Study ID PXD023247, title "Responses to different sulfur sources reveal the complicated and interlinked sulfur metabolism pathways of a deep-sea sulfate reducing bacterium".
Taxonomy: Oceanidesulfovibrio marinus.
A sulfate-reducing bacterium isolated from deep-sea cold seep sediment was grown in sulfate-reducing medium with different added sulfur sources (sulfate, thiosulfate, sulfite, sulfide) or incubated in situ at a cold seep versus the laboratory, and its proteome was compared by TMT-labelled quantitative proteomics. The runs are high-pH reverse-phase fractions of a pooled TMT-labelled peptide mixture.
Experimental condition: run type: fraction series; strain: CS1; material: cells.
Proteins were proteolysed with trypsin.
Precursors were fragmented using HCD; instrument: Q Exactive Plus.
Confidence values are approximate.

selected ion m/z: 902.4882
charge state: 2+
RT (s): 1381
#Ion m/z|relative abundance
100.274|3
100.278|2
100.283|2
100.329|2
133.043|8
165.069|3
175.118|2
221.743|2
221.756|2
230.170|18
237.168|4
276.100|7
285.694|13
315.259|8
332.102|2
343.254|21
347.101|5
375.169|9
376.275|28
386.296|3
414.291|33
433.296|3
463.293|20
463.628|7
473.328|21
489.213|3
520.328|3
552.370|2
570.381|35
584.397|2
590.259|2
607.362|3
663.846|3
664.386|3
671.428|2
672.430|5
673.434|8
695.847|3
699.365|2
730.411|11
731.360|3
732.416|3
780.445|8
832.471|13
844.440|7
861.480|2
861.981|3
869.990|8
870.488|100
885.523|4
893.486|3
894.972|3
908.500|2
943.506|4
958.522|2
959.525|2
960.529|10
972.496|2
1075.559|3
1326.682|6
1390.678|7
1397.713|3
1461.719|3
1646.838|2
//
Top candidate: (tmt)-IAPAM(ox)DQPAGSSGK(tmt)
Conf.: 99%
Modified residues: a TMT 6/10/11-plex tag on the N-terminus, oxidation on M5 and a TMT 6/10/11-plex tag on K14
Backbone bonds with an ion: 10 of 13
Protein match: Glycolate oxidase iron-sulfur subunit (DQK91_10495, A0A6P1ZFR7)
Location: 173-186
Organism: Oceanidesulfovibrio marinus
Observed mass: 1802.962 Da
Matched peaks:
tag ion 230.170
a1 315.259
b1 343.254
y1 376.275
a2 386.296
b2 414.291
y2 433.296
y3 520.328
y4 607.362
y12-64^2 663.846
y5 664.386
y12^2 695.847
y13-64^2 699.365
y13^2 731.360
b6-64 780.445
y7 832.471
b6 844.440
precursor-64^2 870.488
precursor-18^2 893.486
b7-64 908.500
y8-17 943.506
y8 960.529
b7 972.496
y9 1075.559
y12-64 1326.682
y12 1390.678
y13-64 1397.713
y13 1461.719